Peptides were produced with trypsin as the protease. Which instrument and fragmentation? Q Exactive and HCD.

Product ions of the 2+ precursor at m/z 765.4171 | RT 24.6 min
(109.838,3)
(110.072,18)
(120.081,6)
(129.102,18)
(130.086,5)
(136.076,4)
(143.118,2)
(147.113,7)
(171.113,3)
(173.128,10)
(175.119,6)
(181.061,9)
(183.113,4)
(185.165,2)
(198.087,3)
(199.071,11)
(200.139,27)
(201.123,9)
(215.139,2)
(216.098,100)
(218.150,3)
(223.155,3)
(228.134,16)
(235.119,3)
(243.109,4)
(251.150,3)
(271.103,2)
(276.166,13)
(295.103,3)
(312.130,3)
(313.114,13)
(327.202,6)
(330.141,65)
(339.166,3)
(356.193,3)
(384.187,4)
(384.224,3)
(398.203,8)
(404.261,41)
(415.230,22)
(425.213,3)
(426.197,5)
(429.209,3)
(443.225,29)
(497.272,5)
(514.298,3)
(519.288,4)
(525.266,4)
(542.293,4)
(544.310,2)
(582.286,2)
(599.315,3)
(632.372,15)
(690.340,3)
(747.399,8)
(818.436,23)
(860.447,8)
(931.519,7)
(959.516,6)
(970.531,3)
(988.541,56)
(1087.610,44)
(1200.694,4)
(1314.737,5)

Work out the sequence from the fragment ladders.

Neutral mass 1528.820 Da (precursor m/z 765.4171, 2+).

y ladder as read from the C-terminus, with water plus a proton (19.018) as the base:
y1 147.113: +128.095 = K
y3 404.261: +257.148 = possibly E + K, or R + T (order not shown)
y4 519.288: +115.027 = D
y5 632.372: +113.084 = L/I
y6 747.399: +115.027 = D
y7 818.436: +71.037 = A
y8 931.519: +113.083 = L/I
y9 988.541: +57.022 = G
y10 1087.610: +99.069 = V
y11 1200.694: +113.084 = L/I
y12 1314.737: +114.043 = N
Gap between the last y ion and the whole peptide (MH+): 215.09 = possibly N + T, or Q + S (order not shown)

b ions, from the N-terminus, starting at a proton (1.007):
b2 216.098: +215.091 = possibly N + T, or Q + S (order not shown)
b3 330.141: +114.043 = N
b4 443.225: +113.084 = L/I
b5 542.293: +99.068 = V
b6 599.315: +57.022 = G

Sequence with mass gaps: [215.091 Da]NLVGLADLD[257.148 Da]K. Any L could be I.

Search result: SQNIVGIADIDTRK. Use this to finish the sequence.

- SQ: calculated 215.091, observed 215.091
- TR: calculated 257.149, observed 257.148
Its calculated mass is 1528.821 Da, and the precursor gives 1528.820.

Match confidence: confident, 99%
Assigned peaks: 147.113 y1 | 404.261 y3 | 519.288 y4 | 632.372 y5 | 747.399 y6 | 818.436 y7 | 931.519 y8 | 988.541 y9 | 1087.610 y10 | 544.310 y10 2+ | 1200.694 y11 | 1314.737 y12 | 216.098 b2 | 330.141 b3 | 443.225 b4 | 542.293 b5 | 599.315 b6 | 129.102 y1-H2O | 130.086 y1-NH3 | 970.531 y9-H2O | 198.087 b2-H2O | 199.071 b2-NH3 | 312.130 b3-H2O | 313.114 b3-NH3 | 425.213 b4-H2O | 426.197 b4-NH3 | 525.266 b5-NH3 | 582.286 b6-NH3 | 415.230 a4 | 514.298 a5 | 143.118 internal GI-CO | 171.113 internal GI | 200.139 internal NI-CO | 228.134 internal NI | 243.109 internal QN | 327.202 internal NIV | 356.193 internal QNI | 384.224 internal NIVG